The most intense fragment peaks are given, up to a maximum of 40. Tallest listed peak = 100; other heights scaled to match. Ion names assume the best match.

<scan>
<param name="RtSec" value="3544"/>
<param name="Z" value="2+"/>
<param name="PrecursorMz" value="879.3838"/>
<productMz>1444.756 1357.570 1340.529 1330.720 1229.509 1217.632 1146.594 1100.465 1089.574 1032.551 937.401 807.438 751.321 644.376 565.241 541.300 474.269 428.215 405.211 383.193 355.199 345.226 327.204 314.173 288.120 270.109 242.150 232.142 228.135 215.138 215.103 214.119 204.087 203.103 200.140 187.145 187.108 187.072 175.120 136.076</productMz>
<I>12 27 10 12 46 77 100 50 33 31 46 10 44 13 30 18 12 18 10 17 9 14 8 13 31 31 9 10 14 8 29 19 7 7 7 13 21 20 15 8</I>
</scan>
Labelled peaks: y7 1100.465, y6 937.401, y8 1229.509, y5 751.321, b3-H2O 270.109, b3 288.120, y4 565.241, y9 1357.570, b2 187.072, b4-H2O 383.193, y1 175.120, int(TL-CO) 187.145, y9-NH3 1340.529, y3 405.211, int(LQ) 242.150, Imm-Y 136.076, int(TL) 215.138
Best hit: GETLQEYWWC(cam)TER (prob. 99%)
Modified residues: carbamidomethylation on C10; Elemental formula: C78H108N20O25S; Intensity explained: 45%; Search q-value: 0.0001
Likely interfering peptide: DVVNLAGGPQYAVELGR/2 at m/z 879.46, with b2 215.103, y2 232.142, b3 314.173, y3 345.226, b4 428.215, y4 474.269, b5 541.300, y6 644.376, y7 807.438, y9 1032.551, y10 1089.574, y11 1146.594, y12 1217.632, y13 1330.720, y14 1444.756

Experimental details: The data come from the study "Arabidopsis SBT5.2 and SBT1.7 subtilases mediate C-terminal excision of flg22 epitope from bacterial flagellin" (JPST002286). The study sought Arabidopsis apoplastic proteases that cleave bacterial flagellin at the C-terminus of the flg22 epitope. Proteins secreted into submerged culture medium were separated by native two-dimensional electrophoresis, active gel pieces were found with a fluorescence-quenching substrate and identified by in-gel digestion proteomics. Flagellin digests made with medium from wild-type and subtilase mutant plants were compared, and the leaf apoplast proteome was compared with the submerged culture medium proteome. The sample: organism: Arabidopsis thaliana; strain: Columbia; material: submerged culture medium; genotype: wild type; medium: B5 liquid medium with 1% sucrose; extract: Lys-C/trypsin digest. Peptides were produced with trypsin as the protease. Data were collected with HCD fragmentation on Q Exactive.